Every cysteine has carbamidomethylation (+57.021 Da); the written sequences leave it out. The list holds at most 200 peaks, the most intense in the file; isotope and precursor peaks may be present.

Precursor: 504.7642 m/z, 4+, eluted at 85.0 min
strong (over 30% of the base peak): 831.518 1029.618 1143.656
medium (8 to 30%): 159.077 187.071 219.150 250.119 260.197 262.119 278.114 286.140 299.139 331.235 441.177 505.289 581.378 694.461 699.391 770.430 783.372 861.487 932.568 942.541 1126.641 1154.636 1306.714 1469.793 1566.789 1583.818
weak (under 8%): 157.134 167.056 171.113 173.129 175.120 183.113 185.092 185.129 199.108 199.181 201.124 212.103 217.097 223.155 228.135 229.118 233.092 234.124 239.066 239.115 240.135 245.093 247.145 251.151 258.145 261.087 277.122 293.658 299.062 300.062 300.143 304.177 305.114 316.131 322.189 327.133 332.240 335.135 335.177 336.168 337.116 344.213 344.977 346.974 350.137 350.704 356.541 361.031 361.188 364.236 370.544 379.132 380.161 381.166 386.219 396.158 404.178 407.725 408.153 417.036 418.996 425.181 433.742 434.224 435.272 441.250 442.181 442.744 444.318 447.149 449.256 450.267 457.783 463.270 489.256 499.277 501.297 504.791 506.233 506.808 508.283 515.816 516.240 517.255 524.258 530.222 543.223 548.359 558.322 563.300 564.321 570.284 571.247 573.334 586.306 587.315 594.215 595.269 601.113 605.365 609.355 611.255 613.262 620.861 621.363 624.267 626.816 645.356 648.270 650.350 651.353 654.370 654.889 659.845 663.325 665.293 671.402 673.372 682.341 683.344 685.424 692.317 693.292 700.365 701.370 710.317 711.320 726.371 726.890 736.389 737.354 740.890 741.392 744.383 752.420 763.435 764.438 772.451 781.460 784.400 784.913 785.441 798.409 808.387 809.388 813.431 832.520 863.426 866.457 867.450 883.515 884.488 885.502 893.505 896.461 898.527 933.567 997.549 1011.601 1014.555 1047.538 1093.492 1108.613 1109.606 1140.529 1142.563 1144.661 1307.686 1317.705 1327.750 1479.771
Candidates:
#1 GEVFNYYNPTHLHLAIK (confidence 0.99)
Chemical formula: C95H138N24O25
Calculated monoisotopic mass: 2015.0265 Da
Share of listed intensity explained: 60%
Neutral mass: 2015.028 Da
Order not fixed by the main ion series: G1-E2, I16-K17
Explained peaks: {"1029.618": "y9+", "1143.656": "y10+", "831.518": "y7+", "187.071": "b2+", "932.568": "y8+", "159.077": "a2+", "1306.714": "y11+", "1126.641": "y10-NH3+", "581.378": "y5+", "694.461": "y6+", "250.119": "internal NY-CO", "262.119": "internal FN", "219.150": "internal VF-CO", "278.114": "internal NY", "1469.793": "y12+", "260.197": "y2+", "286.140": "b3+", "1583.818": "y13+", "331.235": "y3+", "299.139": "internal YY-CO", "699.391": "internal PTHLHL", "441.177": "internal NYY", "444.318": "y4+", "586.306": "internal PTHLH", "1011.601": "y9-H2O+", "435.272": "internal LHLA", "247.145": "internal VF", "361.188": "internal VFN", "710.317": "b6+", "201.124": "internal EV-CO", "425.181": "internal FNY", "251.151": "internal HL", "693.292": "b6-NH3+", "258.145": "a3+", "327.133": "internal YY", "171.113": "internal PT-CO", "336.168": "internal PTH", "530.222": "b5-NH3+", "157.134": "internal LA-CO", "645.356": "y11-NH3++", "229.118": "internal EV", "322.189": "internal HLA", "212.103": "internal NP", "199.108": "internal PT", "234.124": "internal FN-CO", "185.129": "internal LA", "457.783": "y8-H2O++", "832.520": "y7+ M+1", "223.155": "internal HL-CO", "726.890": "y12-NH3++", "489.256": "internal THLH", "239.115": "internal TH", "364.236": "internal LHL", "501.297": "internal HLHL", "711.320": "b6+ M+1", "933.567": "y8+ M+1", "442.181": "internal NYY M+1", "587.315": "internal PTHLH M+1", "332.240": "y3+ M+1", "300.143": "internal YY-CO M+1", "1144.661": "y10+ M+1"}

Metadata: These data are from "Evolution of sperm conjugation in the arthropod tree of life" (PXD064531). Conditions of this sample: organism: Cuerna striata; material: spermatostyles (pooled from several males); extract: SDS-PAGE gel slice, in-gel tryptic digest; fraction: gel slice 2. Protease used: trypsin. Run on Orbitrap Fusion Lumos.